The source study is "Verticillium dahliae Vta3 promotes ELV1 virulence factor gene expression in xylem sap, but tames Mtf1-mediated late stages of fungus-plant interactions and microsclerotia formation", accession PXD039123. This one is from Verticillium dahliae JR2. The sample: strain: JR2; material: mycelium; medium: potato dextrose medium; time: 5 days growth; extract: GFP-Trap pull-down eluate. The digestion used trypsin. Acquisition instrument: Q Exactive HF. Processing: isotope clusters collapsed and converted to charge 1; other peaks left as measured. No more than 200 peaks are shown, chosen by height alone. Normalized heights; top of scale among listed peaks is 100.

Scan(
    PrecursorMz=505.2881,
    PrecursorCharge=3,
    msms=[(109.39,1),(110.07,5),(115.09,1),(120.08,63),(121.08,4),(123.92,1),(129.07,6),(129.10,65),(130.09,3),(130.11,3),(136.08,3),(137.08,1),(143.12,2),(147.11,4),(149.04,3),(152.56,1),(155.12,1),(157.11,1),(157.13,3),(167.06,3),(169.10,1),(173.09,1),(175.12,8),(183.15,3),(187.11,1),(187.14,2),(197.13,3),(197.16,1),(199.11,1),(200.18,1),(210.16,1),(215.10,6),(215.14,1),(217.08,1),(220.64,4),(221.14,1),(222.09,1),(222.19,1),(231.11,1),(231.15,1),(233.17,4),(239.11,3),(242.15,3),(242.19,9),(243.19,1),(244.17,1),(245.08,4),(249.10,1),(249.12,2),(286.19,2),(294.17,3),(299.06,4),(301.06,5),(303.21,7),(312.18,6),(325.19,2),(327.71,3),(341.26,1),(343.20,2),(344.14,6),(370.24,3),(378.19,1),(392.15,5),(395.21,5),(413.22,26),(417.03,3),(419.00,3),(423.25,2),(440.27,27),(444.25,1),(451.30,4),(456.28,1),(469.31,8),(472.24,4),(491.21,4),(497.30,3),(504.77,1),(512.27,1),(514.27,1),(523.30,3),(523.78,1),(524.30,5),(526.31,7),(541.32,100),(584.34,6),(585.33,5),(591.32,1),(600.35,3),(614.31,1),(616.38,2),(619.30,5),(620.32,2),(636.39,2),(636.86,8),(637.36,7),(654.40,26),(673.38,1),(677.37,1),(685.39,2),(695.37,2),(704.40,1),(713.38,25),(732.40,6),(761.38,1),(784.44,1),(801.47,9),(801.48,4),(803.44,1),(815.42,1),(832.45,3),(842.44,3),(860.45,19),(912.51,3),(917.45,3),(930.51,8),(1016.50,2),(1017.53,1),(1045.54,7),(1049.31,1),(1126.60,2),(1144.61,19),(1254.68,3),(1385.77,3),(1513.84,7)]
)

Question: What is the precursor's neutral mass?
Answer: Neutral mass = 3 × (m/z − 1.00728) = 1512.842 Da.

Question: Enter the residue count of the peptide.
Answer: 13 residues.

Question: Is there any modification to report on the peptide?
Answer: No, there is none to report.

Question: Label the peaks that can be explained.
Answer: 147.11 = y1 | 303.21 = y2 | 440.27 = y3 | 220.64 = y3++ | 541.32 = y4 | 654.40 = y5 | 327.71 = y5++ | 801.48 = y6 | 930.51 = y7 | 1045.54 = y8 | 1144.61 = y9 | 636.86 = y10++ | 129.07 = b2 | 242.15 = b3 | 370.24 = b4 | 469.31 = b5 | 584.34 = b6 | 713.38 = b7 | 860.45 = b8 | 129.10 = y1-H2O | 130.09 = y1-NH3 | 286.19 = y2-NH3 | 423.25 = y3-NH3 | 524.30 = y4-NH3 | 636.39 = y5-H2O | 784.44 = y6-NH3 | 912.51 = y7-H2O | 514.27 = y8-H2O++ | 1126.60 = y9-H2O | 451.30 = b5-H2O | 695.37 = b7-H2O | 842.44 = b8-H2O | 685.39 = a7 | 832.45 = a8 | 1513.84 = precursor | 187.11 = int(VD-CO) | 187.14 = int(IT-CO) | 197.13 = int(IT-H2O) | 215.10 = int(VD) | 215.14 = int(IT) | 217.08 = int(DE-CO) | 239.11 = int(TH) | 242.19 = int(LK) | 245.08 = int(DE) | 294.17 = int(HR) | 341.26 = int(LKV) | 343.20 = int(KVD) | 344.14 = int(VDE) | 392.15 = int(DEF) | 395.21 = int(THR) | 456.28 = int(LKVD) | 472.24 = int(KVDE) | 491.21 = int(VDEF) | 110.07 = imm. H | 120.08 = imm. F | 121.08 = imm. F iso1 | 130.11 = y1-H2O iso1 | 221.14 = y3++ iso1 | 243.19 = int(LK) iso1

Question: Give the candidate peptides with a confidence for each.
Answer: GALKVDEFITHRK (prob. 99%)

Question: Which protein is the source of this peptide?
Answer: S-(hydroxymethyl)glutathione dehydrogenase (BJF96_g2652, A0A2J8FS23), residues 343 to 355.

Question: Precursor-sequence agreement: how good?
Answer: The m/z calculates to 505.2877, so the error is +0.8 ppm.

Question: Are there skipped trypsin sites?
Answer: Cleavage did not occur after K4 and R12; the total is 2.

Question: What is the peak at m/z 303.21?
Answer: The m/z 303.21 peak is y2, meaning the last 2 residues (RK), charge 1+.